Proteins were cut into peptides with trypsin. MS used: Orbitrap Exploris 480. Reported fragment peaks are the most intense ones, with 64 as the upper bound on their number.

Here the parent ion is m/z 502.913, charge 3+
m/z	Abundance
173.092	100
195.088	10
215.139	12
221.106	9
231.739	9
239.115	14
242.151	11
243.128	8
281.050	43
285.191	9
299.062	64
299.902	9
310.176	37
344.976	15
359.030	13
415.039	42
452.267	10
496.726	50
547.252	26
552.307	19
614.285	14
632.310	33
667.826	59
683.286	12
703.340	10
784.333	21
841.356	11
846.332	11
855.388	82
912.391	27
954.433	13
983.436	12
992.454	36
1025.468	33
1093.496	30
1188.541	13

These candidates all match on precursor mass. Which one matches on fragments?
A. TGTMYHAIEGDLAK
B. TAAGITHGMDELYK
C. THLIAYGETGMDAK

B, that is, TAAGITHGMDELYK. How many b and y ions match? 1 for A, 11 for B and 2 for C.

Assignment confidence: secure, 99%
Marked peaks: 173.092 [b2]; 195.088 [int(HG)]; 215.139 [int(IT)]; 239.115 [int(TH)]; 242.151 [int(AGI)]; 310.176 [y2]; 496.726 [y8++]; 547.252 [y9++]; 552.307 [y4]; 632.310 [y11++]; 667.826 [y12++]; 703.340 [y13++]; 855.388 [y7]; 992.454 [y8]; 1093.496 [y9]